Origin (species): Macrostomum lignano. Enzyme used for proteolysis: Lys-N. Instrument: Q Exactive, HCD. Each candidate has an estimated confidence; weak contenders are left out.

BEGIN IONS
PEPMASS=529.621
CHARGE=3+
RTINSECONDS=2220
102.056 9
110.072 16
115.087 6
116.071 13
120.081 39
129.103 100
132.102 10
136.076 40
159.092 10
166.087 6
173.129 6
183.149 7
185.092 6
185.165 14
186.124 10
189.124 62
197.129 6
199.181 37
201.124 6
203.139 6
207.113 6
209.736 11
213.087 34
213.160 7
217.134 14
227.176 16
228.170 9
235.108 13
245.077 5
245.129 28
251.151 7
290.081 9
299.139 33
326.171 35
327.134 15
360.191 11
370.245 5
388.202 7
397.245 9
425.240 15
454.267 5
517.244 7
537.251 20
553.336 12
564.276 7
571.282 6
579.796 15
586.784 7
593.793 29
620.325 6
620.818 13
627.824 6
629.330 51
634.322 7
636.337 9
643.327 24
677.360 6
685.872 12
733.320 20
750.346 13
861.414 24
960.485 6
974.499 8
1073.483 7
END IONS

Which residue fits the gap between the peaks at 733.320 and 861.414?
The separation is 128.094, consistent with lysine (K) at residue mass 128.095.

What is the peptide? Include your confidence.
KVC(cam)ESEKPDLVILG [secure, 99%]

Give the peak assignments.
189.124,y2
228.170,b2
388.202,b3
517.244,b4
733.320,b6
861.414,b7
537.251,b9++
593.793,b10++
643.327,b11++
634.322,b11-H2O++
326.171,internal-PDL
425.240,internal-PDLV
454.267,internal-KPDL
102.056,Imm-E